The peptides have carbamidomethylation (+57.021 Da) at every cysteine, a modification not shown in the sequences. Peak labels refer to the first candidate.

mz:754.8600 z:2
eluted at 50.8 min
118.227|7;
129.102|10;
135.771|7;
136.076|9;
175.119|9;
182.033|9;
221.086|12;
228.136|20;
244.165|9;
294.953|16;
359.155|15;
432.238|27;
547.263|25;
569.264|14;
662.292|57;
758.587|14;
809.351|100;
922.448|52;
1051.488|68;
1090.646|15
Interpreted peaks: y1 = 175.119, y3 = 432.238, y4 = 547.263, y5 = 662.292, y6 = 809.351, y7 = 922.448, y8 = 1051.488, b2 = 228.136, b5-NH3 = 569.264, int(TQE) = 359.155
Match: LNTQEIFDDWAR at M+1, possible, 60%; else LNTQ(deam)EIFDDWAR, unlikely, 25%
A deamidated peptide is hard to tell from a heavier isotope of the unmodified one.
Species: Homo sapiens

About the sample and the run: Origin (species): Homo sapiens. The digestion used trypsin. Fragmentation = HCD.